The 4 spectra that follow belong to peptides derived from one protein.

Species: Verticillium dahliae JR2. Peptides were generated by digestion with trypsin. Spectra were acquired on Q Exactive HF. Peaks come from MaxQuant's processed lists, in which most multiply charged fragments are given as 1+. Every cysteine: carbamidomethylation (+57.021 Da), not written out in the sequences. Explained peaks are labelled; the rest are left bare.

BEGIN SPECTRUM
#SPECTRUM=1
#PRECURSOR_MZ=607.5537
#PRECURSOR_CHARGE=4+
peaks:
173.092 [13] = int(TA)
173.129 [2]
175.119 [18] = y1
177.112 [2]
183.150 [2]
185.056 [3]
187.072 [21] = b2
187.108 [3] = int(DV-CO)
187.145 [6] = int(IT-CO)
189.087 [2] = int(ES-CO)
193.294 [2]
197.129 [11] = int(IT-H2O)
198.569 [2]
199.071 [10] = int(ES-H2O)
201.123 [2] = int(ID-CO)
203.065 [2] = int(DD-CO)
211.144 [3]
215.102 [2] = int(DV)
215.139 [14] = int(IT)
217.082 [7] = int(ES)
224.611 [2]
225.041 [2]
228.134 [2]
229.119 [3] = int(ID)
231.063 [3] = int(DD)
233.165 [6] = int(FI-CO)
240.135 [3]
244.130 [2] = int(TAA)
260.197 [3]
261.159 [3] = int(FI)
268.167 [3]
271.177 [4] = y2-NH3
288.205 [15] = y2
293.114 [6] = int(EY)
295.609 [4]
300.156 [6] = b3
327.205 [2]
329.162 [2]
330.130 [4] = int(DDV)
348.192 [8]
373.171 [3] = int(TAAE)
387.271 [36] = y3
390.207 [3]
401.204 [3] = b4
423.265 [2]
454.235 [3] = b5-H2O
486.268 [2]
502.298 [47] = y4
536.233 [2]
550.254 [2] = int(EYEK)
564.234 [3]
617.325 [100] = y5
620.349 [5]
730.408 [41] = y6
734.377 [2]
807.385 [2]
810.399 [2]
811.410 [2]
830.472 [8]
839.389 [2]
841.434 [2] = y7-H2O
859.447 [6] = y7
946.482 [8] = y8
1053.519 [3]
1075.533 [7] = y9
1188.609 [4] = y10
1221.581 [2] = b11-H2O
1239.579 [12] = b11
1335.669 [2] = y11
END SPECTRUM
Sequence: GEITAAEYEKFIESEIDDVIR (0.99)

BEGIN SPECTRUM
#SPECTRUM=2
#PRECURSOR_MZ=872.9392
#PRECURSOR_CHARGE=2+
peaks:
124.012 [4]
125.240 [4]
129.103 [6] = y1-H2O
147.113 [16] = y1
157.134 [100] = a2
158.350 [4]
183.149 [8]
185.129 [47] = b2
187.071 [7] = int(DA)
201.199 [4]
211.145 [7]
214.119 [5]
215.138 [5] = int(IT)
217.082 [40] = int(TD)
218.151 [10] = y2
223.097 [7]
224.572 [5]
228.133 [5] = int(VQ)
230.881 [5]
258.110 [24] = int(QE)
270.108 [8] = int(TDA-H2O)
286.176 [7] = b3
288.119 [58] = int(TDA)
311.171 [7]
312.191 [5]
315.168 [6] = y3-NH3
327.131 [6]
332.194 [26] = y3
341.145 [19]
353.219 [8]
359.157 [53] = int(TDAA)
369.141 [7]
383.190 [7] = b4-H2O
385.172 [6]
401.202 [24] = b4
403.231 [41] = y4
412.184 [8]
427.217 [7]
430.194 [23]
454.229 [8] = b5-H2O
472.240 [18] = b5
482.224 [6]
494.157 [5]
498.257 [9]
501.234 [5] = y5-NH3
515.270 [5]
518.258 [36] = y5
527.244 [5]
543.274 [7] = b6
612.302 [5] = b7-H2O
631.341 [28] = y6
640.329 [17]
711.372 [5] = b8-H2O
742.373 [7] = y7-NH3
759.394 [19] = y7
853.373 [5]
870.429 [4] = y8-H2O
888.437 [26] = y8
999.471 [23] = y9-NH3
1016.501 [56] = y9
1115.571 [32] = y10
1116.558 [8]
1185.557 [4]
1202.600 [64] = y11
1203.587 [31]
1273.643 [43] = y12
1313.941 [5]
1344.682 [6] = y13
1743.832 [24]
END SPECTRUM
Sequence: AITDAASVQEQLDANAK (0.99)

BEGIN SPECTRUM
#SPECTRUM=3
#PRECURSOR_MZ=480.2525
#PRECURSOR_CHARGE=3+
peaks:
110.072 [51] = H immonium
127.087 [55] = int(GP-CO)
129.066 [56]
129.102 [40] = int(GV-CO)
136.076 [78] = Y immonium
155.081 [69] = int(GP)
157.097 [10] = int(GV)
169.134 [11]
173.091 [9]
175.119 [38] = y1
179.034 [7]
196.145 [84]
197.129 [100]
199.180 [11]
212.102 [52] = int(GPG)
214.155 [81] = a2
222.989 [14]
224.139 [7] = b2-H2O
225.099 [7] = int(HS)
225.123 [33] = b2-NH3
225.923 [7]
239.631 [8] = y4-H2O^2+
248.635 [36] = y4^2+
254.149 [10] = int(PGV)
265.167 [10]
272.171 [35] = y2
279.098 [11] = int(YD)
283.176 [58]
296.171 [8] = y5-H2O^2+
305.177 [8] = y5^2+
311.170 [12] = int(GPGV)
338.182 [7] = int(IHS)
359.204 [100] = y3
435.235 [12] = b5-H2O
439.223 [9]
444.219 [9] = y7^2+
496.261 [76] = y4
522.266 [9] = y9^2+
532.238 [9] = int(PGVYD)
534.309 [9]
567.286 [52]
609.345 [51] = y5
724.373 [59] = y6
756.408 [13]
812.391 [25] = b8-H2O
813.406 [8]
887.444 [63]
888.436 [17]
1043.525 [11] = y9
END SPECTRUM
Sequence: QIGPGVYDIHSPR (0.99)

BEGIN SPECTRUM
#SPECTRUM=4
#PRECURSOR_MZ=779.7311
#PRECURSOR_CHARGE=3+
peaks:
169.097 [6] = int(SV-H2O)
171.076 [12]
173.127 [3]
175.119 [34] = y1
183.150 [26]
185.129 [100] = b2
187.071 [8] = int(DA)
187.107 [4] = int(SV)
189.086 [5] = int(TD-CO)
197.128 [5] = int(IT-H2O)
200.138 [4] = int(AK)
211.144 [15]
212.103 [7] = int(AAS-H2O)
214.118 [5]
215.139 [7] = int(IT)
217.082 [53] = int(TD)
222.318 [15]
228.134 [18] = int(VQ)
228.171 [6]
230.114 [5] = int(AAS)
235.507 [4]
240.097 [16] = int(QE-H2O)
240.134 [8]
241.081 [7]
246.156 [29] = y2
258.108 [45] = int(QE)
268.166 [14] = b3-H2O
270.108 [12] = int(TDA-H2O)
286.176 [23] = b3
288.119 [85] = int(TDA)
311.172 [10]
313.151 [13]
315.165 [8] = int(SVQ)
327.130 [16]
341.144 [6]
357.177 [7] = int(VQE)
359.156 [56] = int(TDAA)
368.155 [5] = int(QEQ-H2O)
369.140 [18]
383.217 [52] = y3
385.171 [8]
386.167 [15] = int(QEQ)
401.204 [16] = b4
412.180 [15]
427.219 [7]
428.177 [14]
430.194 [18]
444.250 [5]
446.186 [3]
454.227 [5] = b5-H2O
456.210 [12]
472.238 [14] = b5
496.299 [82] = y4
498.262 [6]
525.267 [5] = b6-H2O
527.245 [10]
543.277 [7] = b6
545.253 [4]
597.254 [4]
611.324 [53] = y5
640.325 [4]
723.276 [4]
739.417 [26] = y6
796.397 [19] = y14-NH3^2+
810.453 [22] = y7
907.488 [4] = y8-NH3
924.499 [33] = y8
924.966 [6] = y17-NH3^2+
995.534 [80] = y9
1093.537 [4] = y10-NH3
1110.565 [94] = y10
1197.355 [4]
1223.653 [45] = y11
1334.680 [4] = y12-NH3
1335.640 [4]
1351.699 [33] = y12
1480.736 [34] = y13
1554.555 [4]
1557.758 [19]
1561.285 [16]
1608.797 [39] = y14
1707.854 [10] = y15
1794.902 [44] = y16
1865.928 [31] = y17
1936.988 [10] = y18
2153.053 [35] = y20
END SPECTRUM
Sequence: AITDAASVQEQLDANAKDIHAR (0.99)

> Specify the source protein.
5-methyltetrahydropteroyltriglutamate--homocysteine S-methyltransferase (BJF96_g7492, A0A2J8FR33).

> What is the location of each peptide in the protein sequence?
AITDAASVQEQLDANAK (368-384), AITDAASVQEQLDANAKDIHAR (368-389), GEITAAEYEKFIESEIDDVIR (458-478), QIGPGVYDIHSPR (696-708).

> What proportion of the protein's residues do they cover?
They account for 56 of the protein's 770 residues (7%).